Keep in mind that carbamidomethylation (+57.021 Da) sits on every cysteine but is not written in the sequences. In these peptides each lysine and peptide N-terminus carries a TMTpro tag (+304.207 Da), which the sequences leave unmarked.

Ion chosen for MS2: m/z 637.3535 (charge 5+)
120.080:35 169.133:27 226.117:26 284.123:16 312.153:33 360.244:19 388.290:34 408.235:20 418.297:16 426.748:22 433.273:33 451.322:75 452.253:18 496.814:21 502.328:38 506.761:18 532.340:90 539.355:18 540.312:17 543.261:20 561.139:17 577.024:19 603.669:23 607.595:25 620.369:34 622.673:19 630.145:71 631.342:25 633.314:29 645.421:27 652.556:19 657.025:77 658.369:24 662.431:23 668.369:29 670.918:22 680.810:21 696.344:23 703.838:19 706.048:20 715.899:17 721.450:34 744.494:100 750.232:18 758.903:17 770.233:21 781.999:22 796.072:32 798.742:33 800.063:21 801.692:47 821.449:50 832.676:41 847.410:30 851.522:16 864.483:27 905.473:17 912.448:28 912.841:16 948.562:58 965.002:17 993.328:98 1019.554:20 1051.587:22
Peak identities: 451.322 y1+, 851.522 y5+, 948.562 y6+, 433.273 b2+, 532.340 b3+, 645.421 b4+, 744.494 b5+, 1019.554 b7+, 781.999 y9-H2O++, 312.153 int PVD, 120.080 immonium F
Top hit: GAVLVCDM(ox)SSNFLSKPVDVSK with an M+1 precursor, 90%
Calculated monoisotopic mass: 3180.7344 Da; Intensity explained: 26%; Bonds covered: 8 of 20; Measured neutral mass: 3181.731 Da (M+1 peak)

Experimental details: Organism of origin: Homo sapiens. Sample details: run type: fraction series; material: spinal cord tissue; extract: high-pH reversed-phase peptide fraction; fraction: 24. The digestion used trypsin. Tandem mass spectra were obtained on Orbitrap Astral by means of HCD fragmentation.